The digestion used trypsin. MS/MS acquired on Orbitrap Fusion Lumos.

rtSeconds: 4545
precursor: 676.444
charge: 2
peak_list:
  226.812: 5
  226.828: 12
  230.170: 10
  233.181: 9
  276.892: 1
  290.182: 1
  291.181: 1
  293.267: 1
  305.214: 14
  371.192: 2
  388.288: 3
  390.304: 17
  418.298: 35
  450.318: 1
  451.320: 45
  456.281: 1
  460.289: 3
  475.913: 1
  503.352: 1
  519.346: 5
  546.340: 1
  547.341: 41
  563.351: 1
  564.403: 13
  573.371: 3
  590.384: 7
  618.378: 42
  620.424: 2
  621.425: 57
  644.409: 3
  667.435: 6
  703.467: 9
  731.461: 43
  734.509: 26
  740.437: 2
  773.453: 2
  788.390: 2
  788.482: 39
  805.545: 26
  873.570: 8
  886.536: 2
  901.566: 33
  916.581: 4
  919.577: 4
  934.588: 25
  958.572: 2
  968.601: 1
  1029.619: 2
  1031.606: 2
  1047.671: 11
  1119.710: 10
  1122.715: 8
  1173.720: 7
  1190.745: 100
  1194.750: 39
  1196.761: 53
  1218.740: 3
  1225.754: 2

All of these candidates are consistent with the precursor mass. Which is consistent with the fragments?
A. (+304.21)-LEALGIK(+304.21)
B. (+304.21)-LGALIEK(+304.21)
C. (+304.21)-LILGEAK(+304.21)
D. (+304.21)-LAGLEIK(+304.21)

Which one? A, (+304.21)-LEALGIK(+304.21). Looking at matched b and y ions, we get 12 for A, 4 for B, 4 for C and 6 for D.

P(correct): 0.99
What each peak is: 621.43 (y3), 451.32 (y1), 731.46 (b4), 618.38 (b3), 547.34 (b2), 788.48 (b5), 418.30 (b1), 901.57 (b6), 805.55 (y5), 734.51 (y4), 934.59 (y6), 390.30 (a1), 305.21 (tag ion), 564.40 (y2), 703.47 (a4), 873.57 (a6), 590.38 (a3), 667.44 (p-H2O²⁺), 519.35 (a2), 916.58 (y6-H2O), 371.19 (int. EALG)